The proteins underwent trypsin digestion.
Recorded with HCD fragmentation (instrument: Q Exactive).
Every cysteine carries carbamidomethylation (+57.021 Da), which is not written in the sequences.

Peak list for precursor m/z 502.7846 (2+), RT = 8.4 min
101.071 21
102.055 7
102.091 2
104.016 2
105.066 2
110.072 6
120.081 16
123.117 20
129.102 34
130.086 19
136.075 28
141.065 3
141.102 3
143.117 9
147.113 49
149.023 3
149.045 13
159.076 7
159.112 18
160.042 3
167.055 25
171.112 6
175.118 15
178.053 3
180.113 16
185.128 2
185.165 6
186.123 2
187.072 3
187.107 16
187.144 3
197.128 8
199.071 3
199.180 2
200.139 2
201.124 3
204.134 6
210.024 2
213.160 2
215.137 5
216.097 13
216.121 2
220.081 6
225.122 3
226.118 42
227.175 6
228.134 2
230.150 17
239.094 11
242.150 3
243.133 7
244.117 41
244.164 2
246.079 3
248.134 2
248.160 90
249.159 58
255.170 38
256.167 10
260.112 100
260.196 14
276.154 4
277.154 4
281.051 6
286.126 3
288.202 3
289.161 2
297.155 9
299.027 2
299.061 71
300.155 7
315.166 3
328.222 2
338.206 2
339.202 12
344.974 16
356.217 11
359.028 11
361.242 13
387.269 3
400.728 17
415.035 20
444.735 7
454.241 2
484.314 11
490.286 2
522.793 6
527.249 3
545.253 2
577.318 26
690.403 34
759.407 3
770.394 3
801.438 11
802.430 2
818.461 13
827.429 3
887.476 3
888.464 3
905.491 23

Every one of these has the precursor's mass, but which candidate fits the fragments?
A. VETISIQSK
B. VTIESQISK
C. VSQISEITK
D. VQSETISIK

C fits best. Matched b and y ions by option: 3 for A, 3 for B, 11 for C and 7 for D.

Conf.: 99%
Peak assignments:
147.113	y1+
248.160	y2+
361.242	y3+
490.286	y4+
577.318	y5+
289.161	y5++
690.403	y6+
818.461	y7+
905.491	y8+
187.107	b2+
315.166	b3+
129.102	y1-H2O+
130.086	y1-NH3+
230.150	y2-H2O+
801.438	y7-NH3+
400.728	y7-H2O++
887.476	y8-H2O+
888.464	y8-NH3+
444.735	y8-NH3++
297.155	b3-H2O+
159.112	a2+
101.071	imm Q
102.055	imm E